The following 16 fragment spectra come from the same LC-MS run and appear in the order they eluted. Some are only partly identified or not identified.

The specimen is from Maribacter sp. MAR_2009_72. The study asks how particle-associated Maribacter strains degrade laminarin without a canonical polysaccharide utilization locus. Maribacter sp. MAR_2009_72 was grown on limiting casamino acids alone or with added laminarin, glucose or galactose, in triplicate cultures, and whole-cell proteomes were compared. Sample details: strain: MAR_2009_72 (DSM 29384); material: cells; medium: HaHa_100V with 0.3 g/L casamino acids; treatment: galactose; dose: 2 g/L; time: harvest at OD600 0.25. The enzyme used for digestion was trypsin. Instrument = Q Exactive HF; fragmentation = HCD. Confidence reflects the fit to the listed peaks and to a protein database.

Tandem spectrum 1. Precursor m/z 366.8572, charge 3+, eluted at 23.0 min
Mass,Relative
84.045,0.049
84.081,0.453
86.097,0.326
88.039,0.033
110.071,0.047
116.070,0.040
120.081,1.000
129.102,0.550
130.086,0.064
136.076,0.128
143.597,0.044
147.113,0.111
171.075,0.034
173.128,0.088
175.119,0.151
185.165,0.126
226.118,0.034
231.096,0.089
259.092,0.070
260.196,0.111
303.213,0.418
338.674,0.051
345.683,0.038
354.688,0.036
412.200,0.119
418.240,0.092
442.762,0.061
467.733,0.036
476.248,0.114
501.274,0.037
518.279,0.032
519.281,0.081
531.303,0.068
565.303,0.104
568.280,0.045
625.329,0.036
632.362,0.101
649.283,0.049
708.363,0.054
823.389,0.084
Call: FKDE[+14.0157]FDKR
Chance of being right: 90%
Fragment assignments:
84.08: imm(K-NH3)
88.04: imm(D)
120.08: imm(F)
143.60: y2-NH3++
175.12: y1
231.10: internal DE[+14.0157]-CO
259.09: internal DE[+14.0157]
303.21: y2
345.68: y5-H2O++
354.69: y5++
412.20: y6++
418.24: y3
467.73: y7-NH3++
476.25: y7++
565.30: y4
708.36: y5
823.39: y6

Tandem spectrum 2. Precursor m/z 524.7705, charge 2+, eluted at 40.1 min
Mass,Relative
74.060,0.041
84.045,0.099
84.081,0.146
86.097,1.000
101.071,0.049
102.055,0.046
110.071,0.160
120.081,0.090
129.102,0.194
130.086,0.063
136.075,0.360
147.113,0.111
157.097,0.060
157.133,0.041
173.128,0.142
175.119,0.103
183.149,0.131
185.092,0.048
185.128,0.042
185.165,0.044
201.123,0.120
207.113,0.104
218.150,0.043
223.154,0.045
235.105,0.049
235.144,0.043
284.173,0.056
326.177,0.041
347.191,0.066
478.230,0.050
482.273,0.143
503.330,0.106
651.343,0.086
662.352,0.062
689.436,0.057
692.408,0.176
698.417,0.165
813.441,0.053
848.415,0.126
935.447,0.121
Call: LSGEALMGE[+14.0157]K
Chance of being right: 90%
Fragment assignments:
84.05: imm(E-H2O)
84.08: imm(K-NH3)
86.10: imm(L/I)
102.06: imm(E)
129.10: y1-H2O
130.09: y1-NH3
147.11: y1
173.13: a2
201.12: b2
347.19: y3
478.23: y4
662.35: y6
848.42: y8
935.45: y9

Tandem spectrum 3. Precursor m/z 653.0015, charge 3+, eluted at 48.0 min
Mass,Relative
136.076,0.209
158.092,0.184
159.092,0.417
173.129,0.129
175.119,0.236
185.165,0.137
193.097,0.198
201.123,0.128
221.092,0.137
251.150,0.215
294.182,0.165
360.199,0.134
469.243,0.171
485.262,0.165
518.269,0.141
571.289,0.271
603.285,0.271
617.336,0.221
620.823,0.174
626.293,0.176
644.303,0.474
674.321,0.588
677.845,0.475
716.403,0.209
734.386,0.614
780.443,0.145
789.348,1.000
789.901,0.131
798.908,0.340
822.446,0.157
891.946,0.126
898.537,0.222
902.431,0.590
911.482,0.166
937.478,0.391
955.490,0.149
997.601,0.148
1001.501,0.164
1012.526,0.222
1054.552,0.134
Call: LHYTQ[+0.9840]PLTVIDANENAR with an M+1 precursor
Chance of being right: 90%
Fragment assignments:
136.08: imm(Y)
158.09: y1-NH3
173.13: internal TV-CO
175.12: y1
201.12: internal TV
251.15: b2
360.20: y3
469.24: b8-H2O++
603.29: y5
626.29: b5-H2O
644.30: b5
674.32: y6
789.35: y7
789.90: b14-H2O++
902.43: y8
937.48: b8-H2O
955.49: b8
1001.50: y9
1054.55: b9

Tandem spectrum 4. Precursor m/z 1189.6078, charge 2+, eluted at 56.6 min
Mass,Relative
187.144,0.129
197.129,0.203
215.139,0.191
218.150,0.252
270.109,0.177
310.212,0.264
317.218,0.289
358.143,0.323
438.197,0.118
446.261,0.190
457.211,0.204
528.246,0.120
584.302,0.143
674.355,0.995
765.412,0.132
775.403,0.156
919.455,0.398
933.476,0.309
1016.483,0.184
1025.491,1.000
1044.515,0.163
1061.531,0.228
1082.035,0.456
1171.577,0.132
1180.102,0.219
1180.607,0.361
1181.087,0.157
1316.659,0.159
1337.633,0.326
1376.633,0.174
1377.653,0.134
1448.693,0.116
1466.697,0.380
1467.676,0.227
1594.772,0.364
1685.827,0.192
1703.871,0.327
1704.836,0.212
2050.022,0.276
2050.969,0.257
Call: ITLPDGSVKEFEQGTTPMEVAK with an M+1 precursor
Chance of being right: 99%
Fragment assignments:
187.14: a2
197.13: b2-H2O
215.14: b2
218.15: y2
270.11: internal PDG
310.21: b3-H2O
317.22: y3
358.14: internal PME
446.26: y4
457.21: internal PMEV
528.25: internal PMEVA
584.30: internal PDGSVK
674.36: y6
765.41: b8-H2O
775.40: y7
919.46: y17++
933.48: y9
1016.48: y19-H2O++
1025.49: y19++
1044.52: y10-NH3
1061.53: y10
1082.04: y20++
1180.10: p-H2O++
1180.61: p-H2O++ M+1
1316.66: b12
1337.63: y12
1466.70: y13
1594.77: y14
1685.83: b16-H2O

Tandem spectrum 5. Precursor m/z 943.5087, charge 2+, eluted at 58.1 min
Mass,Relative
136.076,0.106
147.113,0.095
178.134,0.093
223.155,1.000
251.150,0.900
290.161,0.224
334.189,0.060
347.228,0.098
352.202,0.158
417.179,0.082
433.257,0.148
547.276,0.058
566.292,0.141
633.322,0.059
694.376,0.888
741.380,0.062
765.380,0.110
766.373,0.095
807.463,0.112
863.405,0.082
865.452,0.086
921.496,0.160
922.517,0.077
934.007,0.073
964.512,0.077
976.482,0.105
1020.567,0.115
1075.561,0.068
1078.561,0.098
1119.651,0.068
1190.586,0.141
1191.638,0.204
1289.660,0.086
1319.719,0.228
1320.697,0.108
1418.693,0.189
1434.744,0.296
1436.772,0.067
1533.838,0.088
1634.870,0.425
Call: HITVN[+0.9840]GELVNIPSYSLK with an M+1 precursor
Chance of being right: 90%
Fragment assignments:
136.08: imm(Y)
147.11: y1
223.16: a2
251.15: b2
334.19: b3-H2O
347.23: y3
352.20: b3
433.26: b4-H2O
566.29: b5
694.38: y6
807.46: y7
865.45: b8
921.50: y8
934.01: p-H2O++
964.51: b9
1020.57: y9
1078.56: b10
1191.64: b11
1319.72: y12
1434.74: y13
1533.84: y14
1634.87: y15

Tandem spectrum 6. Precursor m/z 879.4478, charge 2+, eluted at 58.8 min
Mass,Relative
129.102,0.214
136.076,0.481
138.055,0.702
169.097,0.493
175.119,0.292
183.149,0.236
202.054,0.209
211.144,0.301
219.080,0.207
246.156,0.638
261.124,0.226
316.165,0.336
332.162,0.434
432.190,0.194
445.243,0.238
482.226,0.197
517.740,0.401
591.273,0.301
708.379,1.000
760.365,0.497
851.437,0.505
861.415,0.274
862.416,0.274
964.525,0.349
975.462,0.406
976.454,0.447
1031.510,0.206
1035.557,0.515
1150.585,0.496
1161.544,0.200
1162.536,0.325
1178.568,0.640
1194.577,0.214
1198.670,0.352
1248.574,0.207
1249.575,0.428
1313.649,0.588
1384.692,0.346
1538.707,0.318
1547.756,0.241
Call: LPYAYDALE[+14.0157]PHIDAR
Chance of being right: 90%
Fragment assignments:
136.08: imm(Y)
175.12: y1
183.15: a2
211.14: b2
246.16: y2
261.12: internal PY
332.16: internal PYA
445.24: b4
708.38: y6
851.44: y7
964.53: y8
1035.56: y9
1150.59: y10
1313.65: y11
1384.69: y12
1547.76: y13

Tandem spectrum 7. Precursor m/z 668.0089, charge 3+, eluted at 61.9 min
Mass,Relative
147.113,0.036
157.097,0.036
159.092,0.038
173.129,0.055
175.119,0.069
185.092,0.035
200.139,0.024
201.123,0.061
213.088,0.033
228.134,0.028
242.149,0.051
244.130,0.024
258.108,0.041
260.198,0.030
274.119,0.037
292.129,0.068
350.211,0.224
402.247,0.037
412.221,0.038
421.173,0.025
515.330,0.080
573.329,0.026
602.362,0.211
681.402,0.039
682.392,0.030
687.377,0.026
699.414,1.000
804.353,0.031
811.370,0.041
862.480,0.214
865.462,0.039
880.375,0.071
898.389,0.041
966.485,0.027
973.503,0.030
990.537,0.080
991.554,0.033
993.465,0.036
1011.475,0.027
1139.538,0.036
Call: VGSFYQESLQYPSLNIR with an M+1 precursor
Chance of being right: 99%
Fragment assignments:
157.10: b2
173.13: internal SL-CO
175.12: y1
185.09: internal PS
200.14: internal LN-CO
201.12: internal SL
228.13: internal LN
242.15: internal LQ
244.13: b3
258.11: internal QE
292.13: internal YQ
350.21: y6++
402.25: y3
412.22: internal PSLN
421.17: internal YQE
515.33: y4
602.36: y5
681.40: y6-H2O
682.39: y6-NH3
699.41: y6
811.37: b7
862.48: y7
898.39: b8
973.50: y8-NH3
990.54: y8
993.47: b9-H2O
1011.48: b9
1139.54: b10

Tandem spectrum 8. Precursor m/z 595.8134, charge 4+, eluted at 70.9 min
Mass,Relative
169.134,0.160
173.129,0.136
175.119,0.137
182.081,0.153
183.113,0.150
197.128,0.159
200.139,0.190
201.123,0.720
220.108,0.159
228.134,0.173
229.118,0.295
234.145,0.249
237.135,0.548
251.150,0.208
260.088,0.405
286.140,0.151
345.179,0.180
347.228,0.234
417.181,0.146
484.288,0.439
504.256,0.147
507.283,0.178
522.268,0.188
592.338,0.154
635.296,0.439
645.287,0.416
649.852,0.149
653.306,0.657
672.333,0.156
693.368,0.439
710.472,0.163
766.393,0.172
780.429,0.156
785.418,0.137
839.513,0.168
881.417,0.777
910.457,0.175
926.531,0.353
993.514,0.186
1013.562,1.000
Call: VHPTSMIDISDGLSSEILHLSK with an M+1 precursor
Chance of being right: 99%
Fragment assignments:
173.13: internal IS-CO
183.11: internal IS-H2O
201.12: internal IS
229.12: internal ID
234.15: y2
237.14: b2
251.15: internal LH
260.09: internal SDG
286.14: internal PTS
345.18: internal GLSS
347.23: y3
417.18: internal PTSM
484.29: y4
504.26: b5-H2O
507.28: y9++
522.27: b5
592.34: y11++
635.30: b6-H2O
645.29: internal PTSMID
649.85: y12++
653.31: b6
693.37: y13++
766.39: b7
881.42: b8
926.53: y8
1013.56: y9

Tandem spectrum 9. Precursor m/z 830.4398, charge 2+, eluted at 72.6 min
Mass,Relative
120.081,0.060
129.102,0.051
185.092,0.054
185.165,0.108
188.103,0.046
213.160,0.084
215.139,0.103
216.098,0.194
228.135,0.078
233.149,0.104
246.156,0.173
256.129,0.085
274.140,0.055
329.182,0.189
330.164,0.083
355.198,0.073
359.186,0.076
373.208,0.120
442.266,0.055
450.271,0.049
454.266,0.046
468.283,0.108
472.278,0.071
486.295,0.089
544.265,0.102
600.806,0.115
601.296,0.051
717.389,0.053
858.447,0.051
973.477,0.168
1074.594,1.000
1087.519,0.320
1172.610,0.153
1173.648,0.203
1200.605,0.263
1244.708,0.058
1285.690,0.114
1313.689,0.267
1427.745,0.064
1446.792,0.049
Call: AMRPSTTLN[+0.9840]NILNTL
Chance of being right: 98%
Fragment assignments:
215.14: y2-H2O
233.15: y2
329.18: y3-H2O
330.16: y3-NH3
359.19: b3
442.27: y4-H2O
544.27: b10++
600.81: b11++
858.45: b8
973.48: b9
1087.52: b10
1172.61: a11
1200.61: b11
1285.69: a12
1313.69: b12

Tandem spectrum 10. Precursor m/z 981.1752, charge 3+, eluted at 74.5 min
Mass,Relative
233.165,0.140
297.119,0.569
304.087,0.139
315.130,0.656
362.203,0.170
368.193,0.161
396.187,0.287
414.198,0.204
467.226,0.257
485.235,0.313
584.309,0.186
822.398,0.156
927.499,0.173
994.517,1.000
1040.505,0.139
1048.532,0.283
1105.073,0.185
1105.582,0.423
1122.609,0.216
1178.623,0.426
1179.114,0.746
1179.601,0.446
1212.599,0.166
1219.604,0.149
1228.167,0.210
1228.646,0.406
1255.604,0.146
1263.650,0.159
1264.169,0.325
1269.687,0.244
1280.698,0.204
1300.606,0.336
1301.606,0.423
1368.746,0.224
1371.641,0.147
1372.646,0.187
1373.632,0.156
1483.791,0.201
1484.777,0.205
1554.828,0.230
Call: EGQVAVFINEGQLADVFKPGTYTLNTK with an M+2 precursor
Chance of being right: 60%
Not ruled out: EGQVAVFIN[+0.9840]EGQLADVFKPGTYTLNTK with an M+1 precursor (prob. 20%); EGQVAVFINEGQ[+0.9840]LADVFKPGTYTLNTK with an M+1 precursor (prob. 15%)
A deamidated peptide is hard to tell from a heavier isotope of the unmodified one.
Fragment assignments (top candidate):
297.12: b3-H2O
315.13: b3
362.20: y3
396.19: b4-H2O
414.20: b4
467.23: b5-H2O
485.24: b5
584.31: b6
994.52: y9
1048.53: y19++
1105.07: y20++
1105.58: y10-NH3
1122.61: y10
1178.62: y21++
1228.17: y22++
1255.60: b12-NH3
1263.65: y23++
1269.69: y11
1368.75: y12
1483.79: y13
1554.83: y14

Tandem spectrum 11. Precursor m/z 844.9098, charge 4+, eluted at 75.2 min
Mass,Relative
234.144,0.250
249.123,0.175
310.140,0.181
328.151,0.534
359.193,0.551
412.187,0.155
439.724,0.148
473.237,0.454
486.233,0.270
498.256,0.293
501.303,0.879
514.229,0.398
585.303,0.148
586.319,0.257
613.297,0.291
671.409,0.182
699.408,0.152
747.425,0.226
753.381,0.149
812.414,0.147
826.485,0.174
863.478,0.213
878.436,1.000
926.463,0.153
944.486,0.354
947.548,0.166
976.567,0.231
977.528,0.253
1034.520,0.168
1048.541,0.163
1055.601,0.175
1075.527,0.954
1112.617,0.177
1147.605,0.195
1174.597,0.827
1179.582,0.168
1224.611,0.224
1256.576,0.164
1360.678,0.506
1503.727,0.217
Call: TFYLEVLDPQGNVLGGSNSQTNDNGASVTYSK with an M+1 precursor
Chance of being right: 80%
Fragment assignments:
234.14: y2
249.12: b2
412.19: b3
498.26: y4
753.38: b6
812.41: y8
926.46: y9
1256.58: y12

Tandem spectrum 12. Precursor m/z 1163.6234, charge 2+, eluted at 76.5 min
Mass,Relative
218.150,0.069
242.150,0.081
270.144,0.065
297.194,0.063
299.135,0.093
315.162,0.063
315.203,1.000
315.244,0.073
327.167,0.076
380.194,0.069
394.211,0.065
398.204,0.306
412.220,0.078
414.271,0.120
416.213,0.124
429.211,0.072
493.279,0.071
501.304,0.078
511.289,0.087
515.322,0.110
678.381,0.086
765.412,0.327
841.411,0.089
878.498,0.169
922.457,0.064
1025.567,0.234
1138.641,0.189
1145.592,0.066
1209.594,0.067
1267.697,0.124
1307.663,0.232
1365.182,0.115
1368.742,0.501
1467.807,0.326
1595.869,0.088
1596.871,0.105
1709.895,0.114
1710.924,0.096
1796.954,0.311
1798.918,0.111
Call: IAGSTVSNQVTELFISYTVPAK with an M+1 precursor
Chance of being right: 99%
Fragment assignments:
218.15: y2
242.15: b3
297.19: y3-H2O
315.20: y3
412.22: b5-H2O
414.27: y4
429.21: internal VSNQ
511.29: b6-H2O
515.32: y5
678.38: y6
765.41: y7
841.41: b9-NH3
878.50: y8
1025.57: y9
1138.64: y10
1267.70: y11
1368.74: y12
1467.81: y13
1595.87: y14
1596.87: y14 M+1
1709.90: y15
1796.95: y16

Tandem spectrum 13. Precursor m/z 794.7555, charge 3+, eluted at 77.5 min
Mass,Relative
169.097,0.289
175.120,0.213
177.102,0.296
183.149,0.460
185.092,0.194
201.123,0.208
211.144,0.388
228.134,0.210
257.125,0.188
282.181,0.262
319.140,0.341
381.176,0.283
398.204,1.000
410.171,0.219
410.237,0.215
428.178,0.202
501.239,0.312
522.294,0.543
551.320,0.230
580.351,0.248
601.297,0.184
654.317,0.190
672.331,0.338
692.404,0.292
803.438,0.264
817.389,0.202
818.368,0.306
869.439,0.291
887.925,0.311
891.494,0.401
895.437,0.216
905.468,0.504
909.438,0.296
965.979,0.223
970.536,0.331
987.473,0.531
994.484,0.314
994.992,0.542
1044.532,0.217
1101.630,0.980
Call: QTNTINYTTELPLAQGIKFDL with an M+2 precursor
Chance of being right: 65%
Not ruled out: QTNTINYTTELPLAQGIKFDI with an M+2 precursor (prob. 25%)
The sequence fits with Ile and with Leu.
Fragment assignments (top candidate):
257.13: internal AQG
282.18: internal PLA
428.18: b4-NH3
522.29: y4
551.32: y10++
654.32: b6-H2O
672.33: b6
692.40: y6
803.44: y7-NH3
817.39: b7-H2O
818.37: b7-NH3
891.49: y8
1101.63: y10

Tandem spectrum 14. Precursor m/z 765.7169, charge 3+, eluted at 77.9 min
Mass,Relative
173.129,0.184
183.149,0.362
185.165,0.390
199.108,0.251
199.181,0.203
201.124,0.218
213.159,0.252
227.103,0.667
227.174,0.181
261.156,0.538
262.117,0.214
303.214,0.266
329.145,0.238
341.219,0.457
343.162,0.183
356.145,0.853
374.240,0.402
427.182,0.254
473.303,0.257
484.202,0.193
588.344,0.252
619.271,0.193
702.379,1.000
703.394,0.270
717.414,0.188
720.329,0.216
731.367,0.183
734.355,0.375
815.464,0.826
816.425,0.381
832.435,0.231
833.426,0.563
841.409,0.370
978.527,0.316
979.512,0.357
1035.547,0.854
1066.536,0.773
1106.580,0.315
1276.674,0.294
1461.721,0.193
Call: VLFNMEVPEEAGYINDVLNK with an M+1 precursor
Chance of being right: 99%
Fragment assignments:
185.17: a2
199.11: internal PE-CO
213.16: b2
227.10: internal PE
261.16: y2
262.12: internal FN
329.15: internal NDV
343.16: internal IND
356.15: internal PEE
374.24: y3
427.18: internal PEEA
484.20: internal PEEAG
702.38: y6
731.37: y13++
734.36: b6
815.46: y7
833.43: b7
978.53: y8
1035.55: y9
1106.58: y10
1461.72: y13

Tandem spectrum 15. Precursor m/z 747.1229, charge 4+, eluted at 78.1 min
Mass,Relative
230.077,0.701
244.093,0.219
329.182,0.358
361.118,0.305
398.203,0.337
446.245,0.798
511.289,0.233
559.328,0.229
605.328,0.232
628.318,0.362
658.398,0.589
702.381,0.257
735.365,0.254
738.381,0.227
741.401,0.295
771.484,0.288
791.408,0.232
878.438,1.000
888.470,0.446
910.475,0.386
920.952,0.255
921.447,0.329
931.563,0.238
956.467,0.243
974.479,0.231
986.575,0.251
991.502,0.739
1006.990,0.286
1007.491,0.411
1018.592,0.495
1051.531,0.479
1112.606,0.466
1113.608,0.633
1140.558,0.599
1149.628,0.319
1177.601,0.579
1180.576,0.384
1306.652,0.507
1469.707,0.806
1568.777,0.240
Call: SLQSIQDSLTANSAVYEWISWNSEKK with an M+1 precursor
Chance of being right: 98%
Fragment assignments:
244.09: internal QD
329.18: b3
398.20: b4-H2O
511.29: b5-H2O
605.33: y5
735.37: y11++
791.41: y6
878.44: y7
920.95: y15++
921.45: y15++ M+1
956.47: y16++
1006.99: y17++
1007.49: y17++ M+1
1177.60: y9
1306.65: y10
1469.71: y11
1568.78: y12

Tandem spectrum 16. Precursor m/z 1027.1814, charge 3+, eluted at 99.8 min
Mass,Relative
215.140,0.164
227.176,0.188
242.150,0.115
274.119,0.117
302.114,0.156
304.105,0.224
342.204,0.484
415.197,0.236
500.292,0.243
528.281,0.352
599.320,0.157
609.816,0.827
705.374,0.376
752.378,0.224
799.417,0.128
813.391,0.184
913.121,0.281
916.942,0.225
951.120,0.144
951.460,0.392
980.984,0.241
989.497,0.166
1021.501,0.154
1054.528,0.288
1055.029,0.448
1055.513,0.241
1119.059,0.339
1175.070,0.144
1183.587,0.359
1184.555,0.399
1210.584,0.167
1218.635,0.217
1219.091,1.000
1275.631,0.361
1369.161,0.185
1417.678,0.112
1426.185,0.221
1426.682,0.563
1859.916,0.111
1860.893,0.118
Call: IIDWLAEEFKAEEGLDLREDSMALQR with an M+2 precursor
Chance of being right: 90%
Fragment assignments:
227.18: b2
242.15: internal LQ
274.12: internal DW-CO
302.11: internal DW
342.20: b3
415.20: internal IDW
528.28: b4
609.82: y10++
705.37: y6
752.38: y13++
916.94: y16++
951.12: y24+++
951.46: y24+++ M+1
980.98: y17++
1054.53: y18++
1055.03: y18++ M+1
1119.06: y19++
1175.07: y20-NH3++
1183.59: y20++
1210.58: y21-NH3++
1218.64: y10
1219.09: y21++
1275.63: y22++
1417.68: y24-NH3++
1426.19: y24++
1426.68: y24++ M+1
1859.92: b16